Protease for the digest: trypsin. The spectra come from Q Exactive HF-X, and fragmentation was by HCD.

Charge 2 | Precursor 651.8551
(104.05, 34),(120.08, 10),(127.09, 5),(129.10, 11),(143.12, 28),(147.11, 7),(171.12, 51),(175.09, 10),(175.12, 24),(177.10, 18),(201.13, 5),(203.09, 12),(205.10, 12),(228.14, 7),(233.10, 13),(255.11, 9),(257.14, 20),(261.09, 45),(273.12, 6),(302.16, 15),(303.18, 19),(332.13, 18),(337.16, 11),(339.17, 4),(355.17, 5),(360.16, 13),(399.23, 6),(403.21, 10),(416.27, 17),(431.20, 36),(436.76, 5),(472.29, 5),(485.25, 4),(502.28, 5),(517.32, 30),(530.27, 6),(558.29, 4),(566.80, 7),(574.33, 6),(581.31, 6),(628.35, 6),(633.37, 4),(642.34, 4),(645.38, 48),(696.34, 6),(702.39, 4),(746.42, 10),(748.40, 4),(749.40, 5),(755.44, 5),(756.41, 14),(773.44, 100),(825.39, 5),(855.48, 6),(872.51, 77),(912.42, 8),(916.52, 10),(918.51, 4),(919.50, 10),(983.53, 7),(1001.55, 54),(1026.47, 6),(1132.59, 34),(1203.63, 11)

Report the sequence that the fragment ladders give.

The precursor, m/z 651.8551 with charge state 2+, has neutral mass 1301.696 Da.

y series, read from the C-terminus, beginning at water plus a proton (19.018):
y1 175.12: +156.10 = R
y2 303.18: +128.06 = Q
y3 416.27: +113.09 = L/I
y4 517.32: +101.05 = T
y5 645.38: +128.06 = Q
y6 773.44: +128.06 = Q
y7 872.51: +99.07 = V
y8 1001.55: +129.04 = E
y9 1132.59: +131.04 = M
y10 1203.63: +71.04 = A
Gap from the last y ion to MH+: 99.07 = V

b ions, from the N-terminus, starting at a proton (1.007):
b2 171.12: +170.11 = a gap that may be A + V, or G + L/I (this step gives no order)
b3 302.16: +131.04 = M
b4 431.20: +129.04 = E
b5 530.27: +99.07 = V

matched_peptide = VAMEVQQTLQR; calculated_mass = 1301.676 Da. The ladders do not distinguish L from I.

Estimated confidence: 99%
Explained peaks:
- 104.05: imm M
- 143.12: a2
- 171.12: b2
- 175.09: internal AM-CO
- 175.12: y1
- 203.09: internal AM
- 228.14: internal VQ
- 233.10: internal ME-CO
- 261.09: internal ME
- 302.16: b3
- 303.18: y2
- 332.13: internal AME
- 360.16: internal MEV
- 403.21: a4
- 416.27: y3
- 431.20: b4
- 436.76: y7²⁺
- 502.28: a5
- 517.32: y4
- 530.27: b5
- 558.29: y9-NH3²⁺
- 566.80: y9²⁺
- 628.35: y5-NH3
- 645.38: y5
- 756.41: y6-NH3
- 773.44: y6
- 855.48: y7-NH3
- 872.51: y7
- 983.53: y8-H2O
- 1001.55: y8
- 1132.59: y9
- 1203.63: y10
Likely interfering peptide: GFANSEDTAFSR/2 at m/z 651.30, with b2 205.10, y5 581.31, y6 696.34, y7 825.39, y8 912.42, y9 1026.47